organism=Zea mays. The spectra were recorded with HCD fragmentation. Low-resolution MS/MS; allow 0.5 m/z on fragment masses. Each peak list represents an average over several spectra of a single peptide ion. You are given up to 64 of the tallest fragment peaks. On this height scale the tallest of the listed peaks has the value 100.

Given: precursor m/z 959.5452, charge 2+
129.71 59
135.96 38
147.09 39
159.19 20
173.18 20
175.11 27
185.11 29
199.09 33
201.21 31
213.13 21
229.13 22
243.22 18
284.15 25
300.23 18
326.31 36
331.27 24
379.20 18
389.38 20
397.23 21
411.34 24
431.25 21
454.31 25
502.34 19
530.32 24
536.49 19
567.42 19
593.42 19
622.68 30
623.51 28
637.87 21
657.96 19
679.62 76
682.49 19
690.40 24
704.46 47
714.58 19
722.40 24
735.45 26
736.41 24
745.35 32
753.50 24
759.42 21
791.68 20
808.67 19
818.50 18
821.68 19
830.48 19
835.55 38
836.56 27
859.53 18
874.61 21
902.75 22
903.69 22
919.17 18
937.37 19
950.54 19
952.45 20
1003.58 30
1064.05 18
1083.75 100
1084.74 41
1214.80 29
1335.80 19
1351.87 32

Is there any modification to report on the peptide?
No modifications to list.

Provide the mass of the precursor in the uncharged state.
Result 1917.076 Da; calc: (m/z − 1.00728) × 2.

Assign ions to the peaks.
ion	m/z
y1+	147.09
y3+	331.27
y11+	1083.75
y12+	1214.80
y13+	1351.87
b3+	326.31
b5+	567.42
b6+	704.46
b7+	835.55
b9+	1003.58
b9++	502.34
b12++	637.87
y2-NH3+	243.22
b7-NH3+	818.50
a4+	411.34
prec-H2O++	950.54
y11+ 13C	1084.74

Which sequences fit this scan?
IPDIQHMPATVATLVALK [99%]